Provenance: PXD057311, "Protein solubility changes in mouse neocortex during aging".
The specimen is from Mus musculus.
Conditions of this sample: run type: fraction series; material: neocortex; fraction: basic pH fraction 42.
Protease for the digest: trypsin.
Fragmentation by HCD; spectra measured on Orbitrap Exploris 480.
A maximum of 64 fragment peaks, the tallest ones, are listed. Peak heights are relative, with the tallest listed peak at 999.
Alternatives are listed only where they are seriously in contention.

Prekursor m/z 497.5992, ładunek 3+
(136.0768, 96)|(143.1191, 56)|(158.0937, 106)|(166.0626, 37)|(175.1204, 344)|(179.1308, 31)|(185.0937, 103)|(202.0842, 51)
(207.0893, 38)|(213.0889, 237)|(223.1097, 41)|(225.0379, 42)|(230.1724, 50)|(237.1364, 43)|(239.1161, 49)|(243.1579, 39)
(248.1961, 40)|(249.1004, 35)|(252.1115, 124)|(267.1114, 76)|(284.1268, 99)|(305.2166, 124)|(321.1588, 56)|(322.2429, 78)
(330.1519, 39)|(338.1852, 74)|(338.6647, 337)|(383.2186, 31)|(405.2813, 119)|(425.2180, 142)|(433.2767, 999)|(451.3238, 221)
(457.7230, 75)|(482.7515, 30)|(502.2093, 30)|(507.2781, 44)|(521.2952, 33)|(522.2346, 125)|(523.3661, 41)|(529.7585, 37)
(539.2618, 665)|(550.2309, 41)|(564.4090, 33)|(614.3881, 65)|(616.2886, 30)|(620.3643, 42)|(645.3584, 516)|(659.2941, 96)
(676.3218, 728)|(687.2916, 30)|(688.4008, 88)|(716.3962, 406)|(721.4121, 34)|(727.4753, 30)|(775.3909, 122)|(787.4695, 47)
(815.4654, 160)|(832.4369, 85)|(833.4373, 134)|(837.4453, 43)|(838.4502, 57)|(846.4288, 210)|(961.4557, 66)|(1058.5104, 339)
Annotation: 175.1204 = y(1) +R, 338.1852 = y(2) +Y, 425.2180 = y(3) +S, 539.2618 = y(4) +N, 676.3218 = y(5) +H, 338.6647 = y(5)++, 775.3909 = y(6) +V, 846.4288 = y(7) +A, 961.4557 = y(8) +D, 1058.5104 = y(9) +P, 529.7585 = y(9)++, 433.2767 = b(1) +[TMTpro]-Q, 645.3584 = b(3) +PD, 716.3962 = b(4) +A, 815.4654 = b(5) +V, 158.0937 = y(1)-NH3, 321.1588 = y(2)-NH3, 522.2346 = y(4)-NH3, 659.2941 = y(5)-NH3, 330.1519 = y(5)-NH3++, 405.2813 = a(1), 688.4008 = a(4), 787.4695 = a(5), 185.0937 = PD-CO internal, 202.0842 = NS internal, 213.0889 = PD internal, 237.1364 = VH internal, 252.1115 = HN internal, 284.1268 = PDA internal, 502.2093 = HNSY internal, 136.0768 = imm(Y), 305.2166 = whole tag
Match: [TMTpro]-QPDAVHNSYR
Est. probability: 99%
Modified residues: a TMTpro tag on the N-terminus
Calculated mass: 1489.7598 Da
Precursor error: +10.7 ppm
Bond coverage: 9 of 9
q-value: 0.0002
Protein: Oxysterol-binding protein-related protein 1 (Osbpl1a, Q91XL9)
Protein positions: 269-278
Protein's organism: Mus musculus
Observed mass: 1489.776 Da
Order not fixed by the main ion series: none